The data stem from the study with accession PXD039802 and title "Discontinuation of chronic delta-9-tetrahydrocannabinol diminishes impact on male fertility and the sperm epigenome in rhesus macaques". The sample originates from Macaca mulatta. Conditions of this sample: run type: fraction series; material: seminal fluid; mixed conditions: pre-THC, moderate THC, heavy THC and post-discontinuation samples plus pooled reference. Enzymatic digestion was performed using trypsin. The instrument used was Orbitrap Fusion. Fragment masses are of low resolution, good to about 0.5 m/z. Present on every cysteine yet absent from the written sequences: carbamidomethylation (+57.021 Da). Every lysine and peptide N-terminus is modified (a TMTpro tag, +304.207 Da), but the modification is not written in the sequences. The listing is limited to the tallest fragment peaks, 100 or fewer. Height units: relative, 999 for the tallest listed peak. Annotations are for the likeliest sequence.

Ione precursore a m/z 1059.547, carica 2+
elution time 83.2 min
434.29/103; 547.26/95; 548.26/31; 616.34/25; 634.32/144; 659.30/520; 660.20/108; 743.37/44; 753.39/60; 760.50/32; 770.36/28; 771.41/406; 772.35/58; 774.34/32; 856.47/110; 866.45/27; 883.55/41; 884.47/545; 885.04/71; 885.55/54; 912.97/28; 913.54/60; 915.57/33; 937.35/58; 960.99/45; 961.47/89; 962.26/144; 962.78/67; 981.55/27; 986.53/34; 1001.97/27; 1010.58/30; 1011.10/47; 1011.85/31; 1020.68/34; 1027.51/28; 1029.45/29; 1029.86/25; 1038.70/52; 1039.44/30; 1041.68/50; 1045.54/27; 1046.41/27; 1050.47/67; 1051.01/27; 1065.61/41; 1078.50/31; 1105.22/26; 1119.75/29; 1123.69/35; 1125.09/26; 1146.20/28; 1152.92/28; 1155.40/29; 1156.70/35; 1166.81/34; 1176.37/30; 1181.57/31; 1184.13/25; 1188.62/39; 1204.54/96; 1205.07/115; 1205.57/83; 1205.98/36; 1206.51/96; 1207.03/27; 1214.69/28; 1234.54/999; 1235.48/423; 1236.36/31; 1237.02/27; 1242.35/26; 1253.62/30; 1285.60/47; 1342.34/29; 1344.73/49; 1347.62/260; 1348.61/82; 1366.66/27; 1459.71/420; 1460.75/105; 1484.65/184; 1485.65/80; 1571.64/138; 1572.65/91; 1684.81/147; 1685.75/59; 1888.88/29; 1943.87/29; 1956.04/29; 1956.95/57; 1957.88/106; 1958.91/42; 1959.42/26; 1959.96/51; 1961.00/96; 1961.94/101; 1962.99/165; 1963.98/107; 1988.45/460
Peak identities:
659.30 → y5
774.34 → y6
937.35 → y7
1234.54 → y10
1347.62 → y11
1484.65 → y12
1571.64 → y13
1684.81 → y14
434.29 → b1
547.26 → b2
634.32 → b3
771.41 → b4
884.47 → b5
981.55 → b6
1181.57 → b8
1344.73 → b9
1459.71 → b10
1943.87 → b14
616.34 → b3-H2O
753.39 → b4-H2O
866.45 → b5-H2O
743.37 → a4
856.47 → a5
548.26 → b2 iso1
660.20 → y5 iso1
772.35 → b4 iso1
1235.48 → y10 iso1
1348.61 → y11 iso1
1460.75 → b10 iso1
1485.65 → y12 iso1
1572.65 → y13 iso1
1685.75 → y14 iso1
Top hit: ELSHLPSLYDYSAYR
Probability: 99%
Modifications: only the fixed ones; Chemical formula: C91[13C]7H145N21[15N]2O29; Monoisotopic mass: 2117.0754 Da; Matched intensity: 60%; Residues whose order the peaks leave open: S7-L8, Y11-Y14